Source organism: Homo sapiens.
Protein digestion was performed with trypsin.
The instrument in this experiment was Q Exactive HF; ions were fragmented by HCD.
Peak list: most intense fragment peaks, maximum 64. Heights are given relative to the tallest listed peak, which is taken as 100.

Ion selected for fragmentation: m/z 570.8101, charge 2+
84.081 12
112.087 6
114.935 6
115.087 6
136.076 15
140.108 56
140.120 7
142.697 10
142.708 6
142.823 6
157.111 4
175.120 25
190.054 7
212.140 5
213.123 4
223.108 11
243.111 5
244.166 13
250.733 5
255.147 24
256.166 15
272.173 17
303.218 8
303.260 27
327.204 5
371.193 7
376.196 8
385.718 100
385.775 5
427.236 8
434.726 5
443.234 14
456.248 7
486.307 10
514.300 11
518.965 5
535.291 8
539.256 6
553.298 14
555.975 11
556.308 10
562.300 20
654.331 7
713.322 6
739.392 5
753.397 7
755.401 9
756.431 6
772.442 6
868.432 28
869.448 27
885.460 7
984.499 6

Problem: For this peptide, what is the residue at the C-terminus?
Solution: Arginine (R).

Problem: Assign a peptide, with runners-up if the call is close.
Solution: {"AK[Propionyl]DVRENPR": "90%"}

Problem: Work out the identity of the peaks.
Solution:
* 112.087 = imm R-NH3
* 175.120 = y1
* 255.147 = y2-NH3
* 256.166 = b2
* 272.173 = y2
* 371.193 = b3
* 385.718 = y6++
* 443.234 = y7++
* 535.291 = y8++
* 562.300 = parent-NH3++
* 654.331 = y5-NH3
* 753.397 = y6-NH3
* 755.401 = b6
* 868.432 = y7-NH3
* 869.448 = b7
* 885.460 = y7

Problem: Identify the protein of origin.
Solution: Hypoxia up-regulated protein 1 (HYOU1, Q9Y4L1), residues 296 to 304.

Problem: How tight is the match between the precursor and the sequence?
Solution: The m/z calculates to 570.8096, so the error is +0.8 ppm.

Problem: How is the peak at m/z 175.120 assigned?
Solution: m/z 175.120 = y1; the last residue (R), charge 1+.